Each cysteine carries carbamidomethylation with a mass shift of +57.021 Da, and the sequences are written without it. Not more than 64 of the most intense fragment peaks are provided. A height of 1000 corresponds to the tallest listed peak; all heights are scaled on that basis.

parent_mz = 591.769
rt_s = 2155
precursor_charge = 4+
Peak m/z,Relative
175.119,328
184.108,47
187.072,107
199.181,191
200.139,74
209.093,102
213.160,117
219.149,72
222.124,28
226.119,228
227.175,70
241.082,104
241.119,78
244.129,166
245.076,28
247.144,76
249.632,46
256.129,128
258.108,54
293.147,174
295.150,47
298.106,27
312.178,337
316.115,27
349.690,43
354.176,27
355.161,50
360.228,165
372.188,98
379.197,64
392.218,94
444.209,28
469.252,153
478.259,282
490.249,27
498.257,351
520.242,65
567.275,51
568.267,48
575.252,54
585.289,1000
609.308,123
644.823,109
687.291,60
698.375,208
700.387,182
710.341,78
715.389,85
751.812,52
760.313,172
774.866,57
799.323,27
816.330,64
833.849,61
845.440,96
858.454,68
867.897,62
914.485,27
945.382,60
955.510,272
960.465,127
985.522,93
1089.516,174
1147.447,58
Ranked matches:
* DKQEEGEEMAKEDFLSWHR, 99%
Explained intensity: 66%; Source protein: Acyl-CoA dehydrogenase (CCNA_01368, A0A0H3C7R5); Position in protein: 30-48; Organism: Caulobacter vibrioides; Precursor neutral mass: 2363.047 Da; Order not shown by the fragments: D1-K2
Labelled peaks: 175.12 (y1) | 187.07 (internal-EG) | 200.14 (internal-AK) | 226.12 (b2-H2O) | 241.12 (y3-NH3++) | 244.13 (b2) | 245.08 (internal-ED) | 249.63 (y3++) | 258.11 (internal-QE) | 293.15 (y4++) | 295.15 (y2-NH3) | 312.18 (y2) | 316.12 (internal-EEG) | 349.69 (y5++) | 354.18 (b3-H2O) | 355.16 (b3-NH3) | 372.19 (b3) | 444.21 (internal-AKED) | 498.26 (y3) | 520.24 (internal-KEDF) | 567.28 (y4-H2O) | 568.27 (y4-NH3) | 585.29 (y4) | 609.31 (y9++) | 644.82 (y10++) | 687.29 (b6) | 698.38 (y5) | 710.34 (y11++) | 760.31 (b13++) | 774.87 (y12++) | 816.33 (b7) | 833.85 (b14++) | 845.44 (y6) | 867.90 (y14++) | 945.38 (b8) | 960.47 (y7) | 1089.52 (y8) | 1147.45 (b10)

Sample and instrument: Origin (species): Caulobacter vibrioides. Sample details: strain: NA1000 derivative; material: cells; extract: anti-FLAG co-immunoprecipitation after formaldehyde crosslinking. Enzyme used for proteolysis: trypsin. Spectra were recorded on Q Exactive Plus using HCD fragmentation.